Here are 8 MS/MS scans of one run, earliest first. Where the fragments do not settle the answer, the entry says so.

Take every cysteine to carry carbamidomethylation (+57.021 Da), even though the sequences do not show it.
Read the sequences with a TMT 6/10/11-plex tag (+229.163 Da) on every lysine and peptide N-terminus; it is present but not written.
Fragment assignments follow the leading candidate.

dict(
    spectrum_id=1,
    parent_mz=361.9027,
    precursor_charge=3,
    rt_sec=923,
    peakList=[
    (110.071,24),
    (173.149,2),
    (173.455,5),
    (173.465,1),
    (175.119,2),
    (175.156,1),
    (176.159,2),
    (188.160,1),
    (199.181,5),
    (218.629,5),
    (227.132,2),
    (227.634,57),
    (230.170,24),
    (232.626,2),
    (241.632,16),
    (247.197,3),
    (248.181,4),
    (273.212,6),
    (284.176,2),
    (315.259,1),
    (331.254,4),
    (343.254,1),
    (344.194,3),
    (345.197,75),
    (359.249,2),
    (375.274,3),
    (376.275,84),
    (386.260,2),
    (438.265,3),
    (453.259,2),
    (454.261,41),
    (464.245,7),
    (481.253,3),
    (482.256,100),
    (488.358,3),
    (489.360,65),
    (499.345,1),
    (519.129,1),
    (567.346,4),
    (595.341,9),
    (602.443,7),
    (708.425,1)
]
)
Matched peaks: none
Peptide matches: no peptide assigned

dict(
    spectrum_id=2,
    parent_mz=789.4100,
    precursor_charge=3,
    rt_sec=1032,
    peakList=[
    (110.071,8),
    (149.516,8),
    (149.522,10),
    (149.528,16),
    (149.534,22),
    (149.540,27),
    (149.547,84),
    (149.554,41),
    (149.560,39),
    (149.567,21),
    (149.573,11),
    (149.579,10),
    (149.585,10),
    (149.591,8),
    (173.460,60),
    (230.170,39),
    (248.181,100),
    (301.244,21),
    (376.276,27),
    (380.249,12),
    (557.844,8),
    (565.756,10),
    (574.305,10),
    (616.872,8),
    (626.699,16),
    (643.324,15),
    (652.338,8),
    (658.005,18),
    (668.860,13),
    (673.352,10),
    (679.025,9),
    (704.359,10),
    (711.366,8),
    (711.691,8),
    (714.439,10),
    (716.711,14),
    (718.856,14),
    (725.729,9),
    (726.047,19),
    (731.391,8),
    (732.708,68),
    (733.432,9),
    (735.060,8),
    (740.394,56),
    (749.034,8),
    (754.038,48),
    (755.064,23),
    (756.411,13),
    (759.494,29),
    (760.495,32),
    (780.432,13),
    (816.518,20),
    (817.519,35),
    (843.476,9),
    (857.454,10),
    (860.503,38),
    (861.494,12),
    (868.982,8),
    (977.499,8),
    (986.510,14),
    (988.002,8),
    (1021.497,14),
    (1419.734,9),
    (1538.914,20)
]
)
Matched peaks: none
Peptide matches: no confident match

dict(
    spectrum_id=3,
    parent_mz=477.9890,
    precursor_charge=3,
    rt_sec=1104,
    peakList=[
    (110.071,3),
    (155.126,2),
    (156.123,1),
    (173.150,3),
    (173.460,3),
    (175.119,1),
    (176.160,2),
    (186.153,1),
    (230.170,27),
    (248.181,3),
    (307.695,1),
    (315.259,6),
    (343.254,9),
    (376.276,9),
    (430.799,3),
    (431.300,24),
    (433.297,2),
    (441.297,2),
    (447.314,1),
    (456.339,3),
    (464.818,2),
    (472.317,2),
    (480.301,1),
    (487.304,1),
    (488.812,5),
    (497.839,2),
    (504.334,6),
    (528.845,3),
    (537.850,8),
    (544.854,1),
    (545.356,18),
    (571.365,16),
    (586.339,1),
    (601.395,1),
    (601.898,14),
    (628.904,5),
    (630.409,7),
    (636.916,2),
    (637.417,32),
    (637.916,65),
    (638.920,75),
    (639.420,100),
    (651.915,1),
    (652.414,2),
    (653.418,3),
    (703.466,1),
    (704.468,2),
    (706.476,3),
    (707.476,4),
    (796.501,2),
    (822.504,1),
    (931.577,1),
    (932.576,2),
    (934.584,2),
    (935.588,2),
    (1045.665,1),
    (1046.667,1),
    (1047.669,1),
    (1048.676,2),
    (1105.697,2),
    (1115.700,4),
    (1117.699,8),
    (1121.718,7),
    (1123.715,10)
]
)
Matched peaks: 376.276 (y1 +K), 433.297 (y2 +G), 431.300 (y4^2+ +AK), 488.812 (y5^2+ +D), 545.356 (y6^2+ +L), 343.254 (b1 +L), 456.339 (b2 +L), 571.365 (b3 +D), 528.845 (b6^2+ +AKG), 480.301 (y5-17^2+), 315.259 (a1), 472.317 (p-17^3+), 230.170 (whole tag)
Peptide matches:
- LLDAKGK | tentative
- LLDKAGK | speculative
Two adjacent residues could be the other way round.

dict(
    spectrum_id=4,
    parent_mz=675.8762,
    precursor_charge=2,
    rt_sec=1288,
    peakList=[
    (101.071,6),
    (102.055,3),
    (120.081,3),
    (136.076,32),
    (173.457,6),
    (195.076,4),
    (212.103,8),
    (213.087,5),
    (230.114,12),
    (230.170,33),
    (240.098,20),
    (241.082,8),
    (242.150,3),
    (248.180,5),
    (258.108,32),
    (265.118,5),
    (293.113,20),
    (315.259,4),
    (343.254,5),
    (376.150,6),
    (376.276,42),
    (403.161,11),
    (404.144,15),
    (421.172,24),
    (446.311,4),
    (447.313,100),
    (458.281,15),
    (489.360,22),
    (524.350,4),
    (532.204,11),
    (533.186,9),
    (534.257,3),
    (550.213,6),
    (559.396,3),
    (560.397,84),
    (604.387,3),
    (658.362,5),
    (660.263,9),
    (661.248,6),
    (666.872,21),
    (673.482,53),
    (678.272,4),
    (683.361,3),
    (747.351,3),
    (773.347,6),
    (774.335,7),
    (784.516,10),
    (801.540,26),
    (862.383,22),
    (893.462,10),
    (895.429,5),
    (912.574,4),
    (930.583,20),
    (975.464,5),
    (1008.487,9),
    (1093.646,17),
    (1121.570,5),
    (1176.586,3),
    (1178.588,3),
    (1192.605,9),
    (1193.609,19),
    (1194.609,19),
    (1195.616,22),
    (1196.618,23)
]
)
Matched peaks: 376.276 (y1 +K), 489.360 (y2 +L), 604.387 (y3 +D), 893.462 (y5 +CE), 1008.487 (y6 +D), 343.254 (b1 +L), 458.281 (b2 +D), 747.351 (b4 +CE), 862.383 (b5 +D), 975.464 (b6 +L), 315.259 (a1), 666.872 (p-18^2+), 102.055 (Imm-E), 230.170 (whole tag)
Peptide matches:
- LDCEDLK | tentative

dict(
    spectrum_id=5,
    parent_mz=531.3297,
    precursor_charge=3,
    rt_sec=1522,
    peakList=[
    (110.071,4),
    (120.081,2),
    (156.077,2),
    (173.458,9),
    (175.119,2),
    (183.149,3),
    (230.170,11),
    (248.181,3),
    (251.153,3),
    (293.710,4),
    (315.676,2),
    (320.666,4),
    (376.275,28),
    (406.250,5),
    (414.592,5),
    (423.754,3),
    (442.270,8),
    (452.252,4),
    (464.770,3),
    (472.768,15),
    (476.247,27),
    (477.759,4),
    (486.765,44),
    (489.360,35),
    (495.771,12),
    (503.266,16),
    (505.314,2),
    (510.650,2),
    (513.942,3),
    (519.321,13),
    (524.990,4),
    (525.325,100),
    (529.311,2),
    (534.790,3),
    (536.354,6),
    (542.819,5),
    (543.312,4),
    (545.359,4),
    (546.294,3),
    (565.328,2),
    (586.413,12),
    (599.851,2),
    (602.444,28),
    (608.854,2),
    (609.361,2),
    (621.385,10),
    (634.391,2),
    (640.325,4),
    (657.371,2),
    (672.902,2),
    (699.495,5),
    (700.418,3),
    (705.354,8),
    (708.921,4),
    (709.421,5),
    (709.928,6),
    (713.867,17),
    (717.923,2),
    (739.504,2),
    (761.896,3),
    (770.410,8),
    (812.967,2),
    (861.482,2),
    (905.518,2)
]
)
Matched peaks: none
Peptide matches: no reliable match

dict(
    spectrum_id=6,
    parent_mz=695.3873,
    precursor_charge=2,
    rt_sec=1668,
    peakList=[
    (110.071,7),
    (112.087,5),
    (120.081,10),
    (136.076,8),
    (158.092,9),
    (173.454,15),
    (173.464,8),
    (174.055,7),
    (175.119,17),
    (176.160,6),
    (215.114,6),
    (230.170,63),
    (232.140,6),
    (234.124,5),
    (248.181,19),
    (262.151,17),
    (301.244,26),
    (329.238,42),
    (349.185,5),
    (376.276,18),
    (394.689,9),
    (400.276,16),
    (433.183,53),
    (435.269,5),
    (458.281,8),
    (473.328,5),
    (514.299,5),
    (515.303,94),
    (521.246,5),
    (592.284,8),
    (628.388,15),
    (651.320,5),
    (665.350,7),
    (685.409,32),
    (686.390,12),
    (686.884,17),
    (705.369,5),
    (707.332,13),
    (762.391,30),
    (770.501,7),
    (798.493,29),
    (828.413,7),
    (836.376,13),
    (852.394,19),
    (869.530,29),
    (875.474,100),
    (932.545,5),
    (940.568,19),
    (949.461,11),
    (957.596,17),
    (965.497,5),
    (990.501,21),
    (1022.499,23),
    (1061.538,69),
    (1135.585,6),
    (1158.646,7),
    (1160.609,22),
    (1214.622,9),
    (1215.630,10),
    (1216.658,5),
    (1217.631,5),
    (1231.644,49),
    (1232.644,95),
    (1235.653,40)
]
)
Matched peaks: none
Peptide matches: unknown

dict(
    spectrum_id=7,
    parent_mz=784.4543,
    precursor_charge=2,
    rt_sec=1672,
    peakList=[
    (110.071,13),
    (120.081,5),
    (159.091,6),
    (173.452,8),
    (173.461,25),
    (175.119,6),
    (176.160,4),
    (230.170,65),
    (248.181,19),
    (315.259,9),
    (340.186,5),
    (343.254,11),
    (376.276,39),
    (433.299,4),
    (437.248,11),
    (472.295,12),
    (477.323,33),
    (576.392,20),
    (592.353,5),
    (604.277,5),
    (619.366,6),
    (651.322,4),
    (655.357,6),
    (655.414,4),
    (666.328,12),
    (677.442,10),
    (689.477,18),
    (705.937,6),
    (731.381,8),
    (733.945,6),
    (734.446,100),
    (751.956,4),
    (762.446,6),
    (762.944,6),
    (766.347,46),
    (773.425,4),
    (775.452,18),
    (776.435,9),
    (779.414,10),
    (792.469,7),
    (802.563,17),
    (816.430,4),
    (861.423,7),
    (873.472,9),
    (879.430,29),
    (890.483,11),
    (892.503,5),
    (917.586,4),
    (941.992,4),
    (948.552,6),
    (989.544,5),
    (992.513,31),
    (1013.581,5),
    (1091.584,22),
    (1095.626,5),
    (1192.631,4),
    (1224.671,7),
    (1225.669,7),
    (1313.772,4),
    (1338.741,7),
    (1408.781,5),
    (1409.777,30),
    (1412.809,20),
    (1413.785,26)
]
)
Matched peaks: none
Peptide matches: none found

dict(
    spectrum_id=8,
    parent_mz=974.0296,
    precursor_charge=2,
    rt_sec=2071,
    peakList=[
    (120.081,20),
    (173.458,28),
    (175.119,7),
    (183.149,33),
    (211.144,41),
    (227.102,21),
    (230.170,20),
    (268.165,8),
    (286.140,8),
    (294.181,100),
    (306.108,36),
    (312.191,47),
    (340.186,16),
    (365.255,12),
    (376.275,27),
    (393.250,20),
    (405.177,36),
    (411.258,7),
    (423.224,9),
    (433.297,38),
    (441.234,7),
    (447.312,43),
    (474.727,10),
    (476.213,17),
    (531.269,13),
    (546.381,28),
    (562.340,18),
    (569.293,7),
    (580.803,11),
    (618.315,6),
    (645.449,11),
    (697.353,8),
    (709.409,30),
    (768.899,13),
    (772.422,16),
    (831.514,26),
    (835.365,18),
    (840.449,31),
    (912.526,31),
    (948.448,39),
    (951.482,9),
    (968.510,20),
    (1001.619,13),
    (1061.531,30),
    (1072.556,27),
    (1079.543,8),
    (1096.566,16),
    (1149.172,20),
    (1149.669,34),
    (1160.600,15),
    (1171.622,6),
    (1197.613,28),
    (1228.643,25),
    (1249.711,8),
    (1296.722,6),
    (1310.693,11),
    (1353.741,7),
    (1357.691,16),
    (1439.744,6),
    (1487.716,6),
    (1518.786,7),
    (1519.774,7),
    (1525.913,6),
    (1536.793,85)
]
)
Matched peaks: none
Peptide matches: unassigned

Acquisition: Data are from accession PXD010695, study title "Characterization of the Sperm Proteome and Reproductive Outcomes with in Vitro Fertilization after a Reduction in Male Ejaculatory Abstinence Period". Sample species: Homo sapiens. Sperm proteins digested with trypsin; label-free LC-MS/MS proteomics and analysis of lysine modifications (trimethyl, butyryl, propionyl, malonyl). Sample conditions: material: sperm from semen; clinical group: normal. Protease used: trypsin. Acquired on Orbitrap Fusion with HCD.